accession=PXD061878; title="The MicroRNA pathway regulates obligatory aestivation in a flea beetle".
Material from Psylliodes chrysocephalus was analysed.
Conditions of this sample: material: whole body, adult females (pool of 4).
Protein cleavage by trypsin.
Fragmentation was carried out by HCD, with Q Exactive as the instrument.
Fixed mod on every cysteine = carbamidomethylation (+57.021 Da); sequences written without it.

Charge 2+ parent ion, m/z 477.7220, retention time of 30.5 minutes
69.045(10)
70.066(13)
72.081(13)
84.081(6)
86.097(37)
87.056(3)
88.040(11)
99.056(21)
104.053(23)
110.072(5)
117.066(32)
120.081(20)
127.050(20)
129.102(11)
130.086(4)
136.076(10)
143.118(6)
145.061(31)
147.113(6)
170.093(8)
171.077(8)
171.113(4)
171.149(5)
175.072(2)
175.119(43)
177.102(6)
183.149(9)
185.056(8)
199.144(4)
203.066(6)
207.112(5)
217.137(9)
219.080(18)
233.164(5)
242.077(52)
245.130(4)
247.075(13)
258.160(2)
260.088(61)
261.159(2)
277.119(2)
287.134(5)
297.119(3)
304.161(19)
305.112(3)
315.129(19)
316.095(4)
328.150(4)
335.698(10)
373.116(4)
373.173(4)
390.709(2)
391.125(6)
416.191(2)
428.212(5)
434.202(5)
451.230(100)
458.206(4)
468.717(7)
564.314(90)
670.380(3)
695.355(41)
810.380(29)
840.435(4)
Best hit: GSDMLFER (99%)
Mods: none; Calculated mass: 953.4277 Da; Share of listed intensity explained: 76%; Bonds covered: 6 of 7; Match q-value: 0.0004; Source protein: Phosphotransferase (PSYICH_LOCUS10601, A0A9P0GGU0); Protein positions: 323-330; Protein's organism: Psylliodes chrysocephalus; Neutral mass: 953.429 Da
Fragment assignments:
* 175.119 = y1
* 304.161 = y2
* 451.230 = y3
* 564.314 = y4
* 695.355 = y5
* 810.380 = y6
* 145.061 = b2
* 260.088 = b3
* 391.125 = b4
* 287.134 = y2-NH3
* 434.202 = y3-NH3
* 127.050 = b2-H2O
* 242.077 = b3-H2O
* 373.116 = b4-H2O
* 117.066 = a2
* 468.717 = prec-H2O²⁺
* 175.072 = internal-SD-CO
* 185.056 = internal-SD-H2O
* 203.066 = internal-SD
* 217.137 = internal-ML-CO
* 219.080 = internal-DM-CO
* 233.164 = internal-LF-CO
* 245.130 = internal-ML
* 247.075 = internal-DM
* 261.159 = internal-LF
* 277.119 = internal-FE
* 86.097 = Imm-L/I
* 88.040 = Imm-D
* 104.053 = Imm-M
* 120.081 = Imm-F